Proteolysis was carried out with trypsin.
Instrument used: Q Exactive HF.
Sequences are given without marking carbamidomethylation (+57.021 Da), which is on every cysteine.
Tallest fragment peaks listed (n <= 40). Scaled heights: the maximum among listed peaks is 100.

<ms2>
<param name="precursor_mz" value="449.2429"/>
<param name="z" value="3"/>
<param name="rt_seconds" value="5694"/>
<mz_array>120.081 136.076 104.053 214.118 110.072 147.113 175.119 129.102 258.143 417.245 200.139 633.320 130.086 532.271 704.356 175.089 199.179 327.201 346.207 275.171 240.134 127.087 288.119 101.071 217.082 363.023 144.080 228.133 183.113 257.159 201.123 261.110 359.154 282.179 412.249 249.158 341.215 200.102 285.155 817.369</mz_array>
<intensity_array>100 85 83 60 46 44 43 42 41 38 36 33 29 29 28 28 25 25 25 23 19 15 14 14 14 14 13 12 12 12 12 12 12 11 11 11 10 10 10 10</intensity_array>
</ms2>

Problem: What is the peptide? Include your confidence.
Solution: VNLLAMATDAAQK (0.99)

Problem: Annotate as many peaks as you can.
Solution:
  147.113 y1
  275.171 y2
  346.207 y3
  417.245 y4
  532.271 y5
  633.320 y6
  704.356 y7
  214.118 b2
  327.201 b3
  129.102 y1-H2O
  130.086 y1-NH3
  257.159 y2-H2O
  258.143 y2-NH3
  200.102 int AQ
  200.139 int NL-CO
  217.082 int TD
  228.133 int NL
  288.119 int ATD
  341.215 int NLL
  359.154 int ATDA
  101.071 Imm-Q
  104.053 Imm-M

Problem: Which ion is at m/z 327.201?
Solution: m/z 327.201, ion b3, the first 3 residues (VNL), charge 1+.

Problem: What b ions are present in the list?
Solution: b2 and b3.

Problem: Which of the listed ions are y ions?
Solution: y1, y2, y3, y4, y5, y6 and y7.